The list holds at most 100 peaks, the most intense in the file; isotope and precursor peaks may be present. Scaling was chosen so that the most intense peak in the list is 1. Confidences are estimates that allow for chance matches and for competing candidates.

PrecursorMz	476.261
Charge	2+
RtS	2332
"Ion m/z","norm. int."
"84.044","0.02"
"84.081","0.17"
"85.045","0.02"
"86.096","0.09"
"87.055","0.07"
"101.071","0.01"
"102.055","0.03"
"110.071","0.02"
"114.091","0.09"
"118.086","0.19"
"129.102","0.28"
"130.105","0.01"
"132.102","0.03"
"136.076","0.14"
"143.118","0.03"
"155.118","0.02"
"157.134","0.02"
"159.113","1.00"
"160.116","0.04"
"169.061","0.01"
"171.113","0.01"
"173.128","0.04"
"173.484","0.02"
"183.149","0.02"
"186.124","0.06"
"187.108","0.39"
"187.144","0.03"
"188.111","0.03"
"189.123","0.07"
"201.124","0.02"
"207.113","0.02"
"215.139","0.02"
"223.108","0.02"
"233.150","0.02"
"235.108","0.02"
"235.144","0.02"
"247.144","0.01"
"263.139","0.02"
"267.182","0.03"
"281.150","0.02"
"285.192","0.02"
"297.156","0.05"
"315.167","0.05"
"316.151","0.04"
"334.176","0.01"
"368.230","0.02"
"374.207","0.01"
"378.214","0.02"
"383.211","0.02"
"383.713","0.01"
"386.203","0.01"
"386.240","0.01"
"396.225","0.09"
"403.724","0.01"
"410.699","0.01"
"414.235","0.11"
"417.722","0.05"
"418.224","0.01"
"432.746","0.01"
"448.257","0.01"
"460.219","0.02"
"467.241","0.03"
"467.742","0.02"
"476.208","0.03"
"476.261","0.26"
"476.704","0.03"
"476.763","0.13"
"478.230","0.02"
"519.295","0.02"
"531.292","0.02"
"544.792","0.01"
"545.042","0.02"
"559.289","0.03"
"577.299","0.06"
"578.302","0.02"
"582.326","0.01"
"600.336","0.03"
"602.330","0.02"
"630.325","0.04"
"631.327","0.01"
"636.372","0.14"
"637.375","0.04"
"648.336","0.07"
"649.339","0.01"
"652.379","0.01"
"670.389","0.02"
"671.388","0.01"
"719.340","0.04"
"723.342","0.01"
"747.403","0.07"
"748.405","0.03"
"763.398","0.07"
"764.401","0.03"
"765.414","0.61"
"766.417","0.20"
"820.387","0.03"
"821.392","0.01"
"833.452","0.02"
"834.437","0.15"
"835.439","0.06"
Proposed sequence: SVEGKVYAV [99%]
Molecular formula: C43H70N10O14 | Calculated mass: 950.5073 Da | Matched intensity: 72% | Backbone bonds with an ion: 6 of 8 | From protein: Kelch-like protein 8 (KLHL8, Q9P2G9) | Taxon: Homo sapiens | Observed mass: 950.507 Da
Assignments: 159.113 = a2, 765.414 = y7, 187.108 = b2, 476.261 = precursor++, 766.417 = y7 isotope, 118.086 = y1, 84.081 = immonium K-NH3, 834.437 = b8, 136.076 = immonium Y, 636.372 = y6, 476.763 = precursor++ isotope, 414.235 = int(VEGK), 747.403 = y7-H2O, 189.123 = y2, 763.398 = b7, 835.439 = b8 isotope, 186.124 = int(GK), 297.156 = int(EGK-H2O), 315.167 = int(EGK), 417.722 = b8++, 160.116 = a2 isotope, 316.151 = b3, 637.375 = y6 isotope, 188.111 = b2 isotope, 748.405 = y7-H2O isotope, 102.055 = immonium E, 764.401 = b7 isotope, 600.336 = b6, 235.108 = int(YA), 235.144 = int(VY-CO), 84.044 = immonium E-H2O, 383.211 = y7++, 263.139 = int(VY), 285.192 = int(GKV), 207.113 = int(YA-CO), 582.326 = b6-H2O, 334.176 = y3-H2O, 383.713 = y7++ isotope, 171.113 = y2-H2O, 418.224 = b8++ isotope, 448.257 = int(GKVY), 432.746 = y8++, 374.207 = y7-H2O++

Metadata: This sample is of Homo sapiens origin. Conditions of this sample: run type: fraction series; strain: SK-N-MC expressing HLA-A*02:01; material: cells; health: Ewing sarcoma; treatment: interferon gamma; dose: 100 IU/mL; time: 24 h; extract: HLA class I peptides (bb7.2 immunoprecipitation); fraction: 4. No digest: the peptides were measured without adding a protease. Instrument: Orbitrap Fusion, HCD.